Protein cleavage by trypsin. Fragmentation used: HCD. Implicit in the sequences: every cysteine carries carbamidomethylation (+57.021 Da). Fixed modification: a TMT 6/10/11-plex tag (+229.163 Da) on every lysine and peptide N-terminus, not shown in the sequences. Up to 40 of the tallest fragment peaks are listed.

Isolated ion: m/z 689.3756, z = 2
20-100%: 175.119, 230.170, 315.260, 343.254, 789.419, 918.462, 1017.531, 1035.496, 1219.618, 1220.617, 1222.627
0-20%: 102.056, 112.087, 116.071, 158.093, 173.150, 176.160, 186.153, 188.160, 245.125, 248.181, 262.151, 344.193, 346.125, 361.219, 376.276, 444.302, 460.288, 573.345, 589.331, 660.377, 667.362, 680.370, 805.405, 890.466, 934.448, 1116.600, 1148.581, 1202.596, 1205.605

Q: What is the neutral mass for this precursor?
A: Take the m/z, subtract 1.00728, multiply what remains by 2, and you get 1376.737 Da.

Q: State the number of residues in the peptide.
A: A total of 10 residues.

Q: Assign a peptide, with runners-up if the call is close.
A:
1. ITESEEVVSR	almost certain, 99%

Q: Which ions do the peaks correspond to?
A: intact tag at 230.170, b6 at 918.462, y1 at 175.119, y9 at 1035.496, a1 at 315.260, b1 at 343.254, b7 at 1017.531, b5 at 789.419, immonium E at 102.056, y2-NH3 at 245.125, y4 at 460.288, y7 at 805.405, b3 at 573.345, precursor-H2O++ at 680.370, y5 at 589.331, y1-NH3 at 158.093, immonium R-NH3 at 112.087, y2 at 262.151, b4 at 660.377, a6 at 890.466, y8 at 934.448, b2 at 444.302, b8 at 1116.600, y3 at 361.219, y3-NH3 at 344.193, int. ESE at 346.125